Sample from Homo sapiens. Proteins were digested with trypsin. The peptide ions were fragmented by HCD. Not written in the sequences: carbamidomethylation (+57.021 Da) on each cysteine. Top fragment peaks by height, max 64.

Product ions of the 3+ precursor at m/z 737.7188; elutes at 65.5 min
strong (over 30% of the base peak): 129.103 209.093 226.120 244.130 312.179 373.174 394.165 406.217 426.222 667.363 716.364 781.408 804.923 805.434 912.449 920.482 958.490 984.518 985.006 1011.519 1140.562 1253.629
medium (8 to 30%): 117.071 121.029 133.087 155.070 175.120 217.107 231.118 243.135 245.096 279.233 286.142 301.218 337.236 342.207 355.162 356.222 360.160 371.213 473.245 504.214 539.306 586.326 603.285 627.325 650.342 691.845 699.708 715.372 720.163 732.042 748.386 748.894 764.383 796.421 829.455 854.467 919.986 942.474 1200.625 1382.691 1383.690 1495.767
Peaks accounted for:
y1: 175.120
b2-H2O: 226.120
MV internal: 231.118
LE internal: 243.135
b2: 244.130
y2: 312.179
b3-H2O: 355.162
EMV internal: 360.160
b3: 373.174
b7-H2O++: 406.217
y3: 426.222
EMVL internal: 473.245
b4: 504.214
y4: 539.306
b5: 603.285
y10++: 627.325
b11++: 650.342
y5: 667.363
y11++: 691.845
b6: 716.364
p-NH3+++: 732.042
y12++: 748.386
y12++ isotope: 748.894
y6-NH3: 764.383
y6: 781.408
y13-NH3++: 796.421
y13++: 804.923
b7: 829.455
y14++: 854.467
y7: 912.449
y15++: 919.986
y15++ isotope: 920.482
b8: 958.490
y16++: 984.518
y8: 1011.519
y9: 1140.562
b10: 1200.625
y10: 1253.629
y11: 1382.691
y11 isotope: 1383.690
y12: 1495.767
Best match: DKEMVLLEIEVMNQLNHR
ID confidence: confident
Formula: C94H159N27O30S2; Monoisotopic mass: 2210.1188 Da; Mass error: +7.1 ppm; Cleavages seen: 16 of 17; Protein match: Myosin light chain kinase 2, skeletal/cardiac muscle (MYLK2, Q9H1R3); Species: Homo sapiens; Order not fixed by the main ion series: D1-K2